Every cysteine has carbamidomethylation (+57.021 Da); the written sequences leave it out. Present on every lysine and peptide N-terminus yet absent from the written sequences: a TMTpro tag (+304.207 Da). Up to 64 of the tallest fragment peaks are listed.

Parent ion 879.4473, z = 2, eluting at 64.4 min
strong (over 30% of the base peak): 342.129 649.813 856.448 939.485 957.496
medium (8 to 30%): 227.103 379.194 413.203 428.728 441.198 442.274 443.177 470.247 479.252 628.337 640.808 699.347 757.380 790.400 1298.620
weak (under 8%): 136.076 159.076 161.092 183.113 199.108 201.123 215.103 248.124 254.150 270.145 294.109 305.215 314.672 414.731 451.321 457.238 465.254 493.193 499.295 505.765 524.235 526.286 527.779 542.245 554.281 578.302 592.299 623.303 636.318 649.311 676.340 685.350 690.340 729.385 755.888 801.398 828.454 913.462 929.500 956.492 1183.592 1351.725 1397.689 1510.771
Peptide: HGEEVTPEDVLSAA
P(correct): 99%
PTMs: only the fixed ones
Molecular formula: C69[13C]7H121N17[15N]2O28
Theoretical neutral mass: 1756.8804 Da
Peptide ends: one end was not made by the enzyme
Labelled peaks:
- 649.813: b9(2+)
- 957.496: b6
- 342.129: int PED
- 856.448: b5
- 939.485: b6-H2O
- 699.347: b10(2+)
- 757.380: b4
- 441.198: int PEDV
- 1298.620: b9
- 443.177: int TPED
- 442.274: b1
- 227.103: int PE
- 640.808: b9-H2O(2+)
- 790.400: b12-H2O(2+)
- 628.337: b3
- 1397.689: b10
- 592.299: b8(2+)
- 199.108: int TP
- 828.454: a5
- 159.076: int SA
- 554.281: int PEDVL
- 1183.592: b8
- 929.500: a6
- 755.888: b11(2+)
- 729.385: a4
- 201.123: int VT
- 690.340: b10-H2O(2+)
- 1510.771: b11
- 801.398: y8
- 183.113: int VT-H2O
- 161.092: y2
- 215.103: int DV
- 248.124: y3
- 499.295: b2
- 527.779: b7(2+)
- 305.215: cleaved tag

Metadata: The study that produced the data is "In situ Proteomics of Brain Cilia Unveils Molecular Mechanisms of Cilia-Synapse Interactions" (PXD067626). Sample origin: Mus musculus. Sample conditions: extract: streptavidin-enriched biotinylated proteins; fraction: fraction 3. Proteins were cut into peptides with trypsin. Fragmentation technique: HCD.